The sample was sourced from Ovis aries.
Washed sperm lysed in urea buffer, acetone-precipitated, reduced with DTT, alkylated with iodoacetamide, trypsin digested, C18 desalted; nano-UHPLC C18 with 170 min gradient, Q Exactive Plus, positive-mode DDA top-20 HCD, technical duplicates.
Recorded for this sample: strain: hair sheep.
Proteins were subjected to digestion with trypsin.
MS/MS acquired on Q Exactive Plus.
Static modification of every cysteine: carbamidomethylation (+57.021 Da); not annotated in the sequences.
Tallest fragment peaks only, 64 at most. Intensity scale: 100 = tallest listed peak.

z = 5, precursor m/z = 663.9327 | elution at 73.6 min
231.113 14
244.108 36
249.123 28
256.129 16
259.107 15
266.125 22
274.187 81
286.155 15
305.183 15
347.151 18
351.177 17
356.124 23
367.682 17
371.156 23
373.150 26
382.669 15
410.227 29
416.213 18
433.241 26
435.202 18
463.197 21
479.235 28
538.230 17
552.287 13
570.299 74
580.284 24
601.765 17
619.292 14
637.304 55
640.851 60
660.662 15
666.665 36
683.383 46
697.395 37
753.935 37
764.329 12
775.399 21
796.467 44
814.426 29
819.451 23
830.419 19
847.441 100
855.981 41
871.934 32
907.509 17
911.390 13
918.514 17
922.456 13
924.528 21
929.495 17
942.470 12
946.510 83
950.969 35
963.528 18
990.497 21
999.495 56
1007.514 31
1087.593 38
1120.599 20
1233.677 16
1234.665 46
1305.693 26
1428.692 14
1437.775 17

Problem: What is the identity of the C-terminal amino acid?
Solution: Residue: lysine (K).

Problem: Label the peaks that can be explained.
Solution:
305.18 y3+
433.24 y4+
570.30 y5+
683.38 y6+
796.47 y7+
924.53 y8+
1087.59 y9+
1234.67 y10+
1305.69 y11+
814.43 y14++
871.93 y15++
922.46 y16++
950.97 y17++
999.50 y18++
666.67 y18+++
351.18 b3+
479.24 b4+
580.28 b5+
637.30 b6+
367.68 b7++
847.44 b8+
946.51 b9+
416.21 y4-NH3+
552.29 y5-H2O+
990.50 y18-H2O++
619.29 b6-H2O+
830.42 b8-NH3+
819.45 a8+
918.51 a9+
244.11 int. WG
256.13 int. TGP
266.13 int. HQ
286.16 int. VW
371.16 int. PGTN[+0.9840]
373.15 int. WGE

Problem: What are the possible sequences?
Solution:
1. VNHQTGPIVWGEPGTN[+0.9840]GQHAFYQLIHQGTK, probability 95%

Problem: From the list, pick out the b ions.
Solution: b3, b4, b5, b6, b7, b8 and b9.

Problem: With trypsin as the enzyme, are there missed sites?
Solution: None present.

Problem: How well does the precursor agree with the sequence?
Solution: Using the theoretical m/z of 663.9317, one obtains an error of +1.5 ppm.